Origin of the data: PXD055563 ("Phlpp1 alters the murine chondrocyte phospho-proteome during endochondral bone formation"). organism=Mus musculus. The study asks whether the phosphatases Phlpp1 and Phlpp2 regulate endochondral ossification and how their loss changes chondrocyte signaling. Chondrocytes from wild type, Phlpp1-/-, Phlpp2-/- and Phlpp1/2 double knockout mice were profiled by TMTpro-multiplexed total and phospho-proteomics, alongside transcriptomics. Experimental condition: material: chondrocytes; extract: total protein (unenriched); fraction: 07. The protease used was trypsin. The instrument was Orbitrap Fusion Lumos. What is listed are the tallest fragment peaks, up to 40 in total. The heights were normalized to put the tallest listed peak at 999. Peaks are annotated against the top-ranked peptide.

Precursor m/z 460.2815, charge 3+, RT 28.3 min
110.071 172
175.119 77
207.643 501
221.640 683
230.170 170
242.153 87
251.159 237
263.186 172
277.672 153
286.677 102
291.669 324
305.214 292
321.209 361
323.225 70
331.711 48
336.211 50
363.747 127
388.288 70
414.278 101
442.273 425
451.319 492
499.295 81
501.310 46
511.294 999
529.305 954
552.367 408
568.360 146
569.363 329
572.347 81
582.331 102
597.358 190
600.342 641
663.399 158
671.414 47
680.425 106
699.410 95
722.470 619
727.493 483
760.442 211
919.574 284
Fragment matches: 451.319 = y1+ +K(tmtpro); 552.367 = y2+ +T; 680.425 = y3+ +Q; 442.273 = b1+ +(tmtpro)-H; 221.640 = b1++; 529.305 = b2+ +S; 600.342 = b3+ +A; 699.410 = b4+ +V; 663.399 = y3-NH3+; 331.711 = y3-H2O++; 511.294 = b2-H2O+; 582.331 = b3-H2O+; 291.669 = b3-H2O++; 414.278 = a1+; 501.310 = a2+; 572.347 = a3+; 671.414 = a4+; 110.071 = Imm-H; 305.214 = intact tag
Peptide call: (tmtpro)-HSAVQTK(tmtpro)
How sure: 99%
Mods: a TMTpro tag on the N-terminus and a TMTpro tag on K7
Theoretical neutral mass: 1377.8225 Da
Bonds covered: 6 of 6
Species: Mus musculus